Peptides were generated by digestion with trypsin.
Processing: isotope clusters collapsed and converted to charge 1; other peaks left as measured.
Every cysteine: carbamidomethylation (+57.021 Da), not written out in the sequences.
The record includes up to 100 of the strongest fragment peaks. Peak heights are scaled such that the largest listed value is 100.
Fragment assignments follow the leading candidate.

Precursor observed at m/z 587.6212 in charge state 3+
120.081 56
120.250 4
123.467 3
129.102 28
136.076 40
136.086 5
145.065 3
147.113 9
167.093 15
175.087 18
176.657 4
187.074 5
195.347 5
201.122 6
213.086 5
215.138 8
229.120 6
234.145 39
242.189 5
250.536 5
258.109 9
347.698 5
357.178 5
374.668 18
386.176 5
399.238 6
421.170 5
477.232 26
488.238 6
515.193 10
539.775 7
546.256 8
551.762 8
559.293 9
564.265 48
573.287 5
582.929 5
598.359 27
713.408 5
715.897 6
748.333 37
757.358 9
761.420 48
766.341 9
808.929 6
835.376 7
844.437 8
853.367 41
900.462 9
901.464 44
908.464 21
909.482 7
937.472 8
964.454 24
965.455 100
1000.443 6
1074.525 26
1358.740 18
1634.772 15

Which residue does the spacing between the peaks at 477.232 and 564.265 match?
The distance between the peaks is 87.033, which fits the residue mass of serine (S), 87.032.

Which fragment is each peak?
147.113 y1 | 234.145 y2 | 175.087 y3(2+) | 477.232 y5 | 564.265 y6 | 766.341 y7 | 853.367 y8 | 1000.443 y9 | 242.189 b2 | 598.359 b5 | 761.420 b6 | 129.102 y1-H2O | 546.256 y6-H2O | 748.333 y7-H2O | 374.668 y7-H2O(2+) | 187.074 int AD | 258.109 int QE | 357.178 int VQE | 421.170 int QEY | 120.081 Imm-F | 136.076 Imm-Y

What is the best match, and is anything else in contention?
KLVQEYFSW[+15.9949]SGADSK
Match confidence: 90%

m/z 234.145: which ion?
The ion y2 gives the peak at m/z 234.145; it corresponds to the last 2 residues (SK), charge 1+.

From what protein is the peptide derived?
Elongation factor 1-gamma (LOC113496222, A0A7E5VSE4, Trichoplusia ni), residues 398 to 412.

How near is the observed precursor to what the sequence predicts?
The calculated m/z is 587.6212, so the error is 0.0 ppm.

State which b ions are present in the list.
b2, b5 and b6.